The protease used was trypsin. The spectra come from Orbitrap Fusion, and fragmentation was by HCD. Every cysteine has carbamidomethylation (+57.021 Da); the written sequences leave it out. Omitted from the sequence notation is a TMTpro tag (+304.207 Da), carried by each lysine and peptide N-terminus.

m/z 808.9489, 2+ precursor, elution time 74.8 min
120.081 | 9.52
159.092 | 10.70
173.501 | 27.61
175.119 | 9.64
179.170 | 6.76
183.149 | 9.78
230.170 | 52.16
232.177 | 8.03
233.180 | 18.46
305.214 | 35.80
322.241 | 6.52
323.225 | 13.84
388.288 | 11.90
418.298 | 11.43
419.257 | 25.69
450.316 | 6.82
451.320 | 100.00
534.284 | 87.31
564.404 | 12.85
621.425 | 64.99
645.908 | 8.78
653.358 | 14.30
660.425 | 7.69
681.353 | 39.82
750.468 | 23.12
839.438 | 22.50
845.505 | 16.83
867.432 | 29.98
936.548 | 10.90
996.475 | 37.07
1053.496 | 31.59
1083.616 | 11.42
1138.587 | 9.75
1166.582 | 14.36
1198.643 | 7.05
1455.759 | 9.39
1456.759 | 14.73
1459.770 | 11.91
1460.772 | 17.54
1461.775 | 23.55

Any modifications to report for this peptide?
No.

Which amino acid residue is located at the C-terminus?
Lysine, i.e. K.

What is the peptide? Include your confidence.
NDFWEGIK
Confidence in the match: almost certain

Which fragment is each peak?
y1: 451.320
b2: 534.284
y3: 621.425
b3: 681.353
b5: 996.475
intact tag: 305.214
b6: 1053.496
b4: 867.432
b1: 419.257
y4: 750.468
a4: 839.438
b7: 1166.582
a3: 653.358
y2: 564.404
y6: 1083.616
y5: 936.548
Imm-W: 159.092
a7: 1138.587
Imm-F: 120.081
y7: 1198.643

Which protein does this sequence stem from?
WD repeat-containing protein 44 (Wdr44, Q9R037), residues 825 to 832.